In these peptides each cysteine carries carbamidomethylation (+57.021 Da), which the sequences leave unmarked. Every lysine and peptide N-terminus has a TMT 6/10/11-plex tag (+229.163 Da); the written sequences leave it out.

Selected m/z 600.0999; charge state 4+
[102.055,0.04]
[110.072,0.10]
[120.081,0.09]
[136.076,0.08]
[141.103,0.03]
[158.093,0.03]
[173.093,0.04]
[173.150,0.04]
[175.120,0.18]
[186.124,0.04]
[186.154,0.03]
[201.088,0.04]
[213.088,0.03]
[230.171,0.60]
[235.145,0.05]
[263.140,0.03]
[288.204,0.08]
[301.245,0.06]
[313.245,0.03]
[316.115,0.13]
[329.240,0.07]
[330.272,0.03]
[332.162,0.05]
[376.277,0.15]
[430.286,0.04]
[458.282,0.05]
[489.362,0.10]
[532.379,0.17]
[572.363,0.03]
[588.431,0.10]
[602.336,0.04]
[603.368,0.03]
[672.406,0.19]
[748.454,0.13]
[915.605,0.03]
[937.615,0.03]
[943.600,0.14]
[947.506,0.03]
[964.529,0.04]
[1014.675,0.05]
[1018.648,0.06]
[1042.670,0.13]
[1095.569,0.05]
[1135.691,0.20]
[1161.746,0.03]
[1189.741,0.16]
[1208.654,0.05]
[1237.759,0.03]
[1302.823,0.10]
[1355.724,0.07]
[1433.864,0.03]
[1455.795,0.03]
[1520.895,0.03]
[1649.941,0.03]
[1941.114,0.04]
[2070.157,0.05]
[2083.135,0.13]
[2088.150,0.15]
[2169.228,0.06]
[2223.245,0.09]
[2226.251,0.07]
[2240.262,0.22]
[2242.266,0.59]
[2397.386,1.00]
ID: VEQKVFLMSESEKR
Assignment confidence: confident, 99%
Modifications: only the fixed ones; Formula: C98[13C]12H184N23[15N]3O30S; Monoisotopic mass: 2396.3706 Da; Explained intensity: 51%; Bond coverage: 11 of 13; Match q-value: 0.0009; Neutral mass: 2396.370 Da
Interpreted peaks: 102.055 Imm-E, 120.081 Imm-F, 158.093 y(1)-NH3, 175.120 y(1), 230.171 cleaved tag, 301.245 a(1), 329.240 b(1), 430.286 a(2), 458.282 b(2), 532.379 y(2), 748.454 y(4), 915.605 a(4), 943.600 b(4), 947.506 y(6)-NH3, 964.529 y(6), 1014.675 a(5), 1042.670 b(5), 1095.569 y(7), 1161.746 a(6), 1189.741 b(6), 1208.654 y(8), 1302.823 b(7), 1355.724 y(9), 1433.864 b(8), 1520.895 b(9), 1649.941 b(10), 2397.386 prec

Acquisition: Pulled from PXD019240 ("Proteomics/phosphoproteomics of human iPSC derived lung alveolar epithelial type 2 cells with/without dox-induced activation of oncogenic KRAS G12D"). The origin of the sample is Homo sapiens. The sample: strain: iPSC line with NKX2-1 GFP and SFTPC tdTomato reporters; material: iPSC-derived alveolar epithelial type 2 cells; genotype: doxycycline-inducible KRAS G12D in AAVS1; extract: whole proteome; tmt mix: doxycycline vs vehicle. The proteins underwent trypsin digestion. Spectra from Q Exactive HF-X. Charge deconvolution was applied to those fragments whose charge was readable.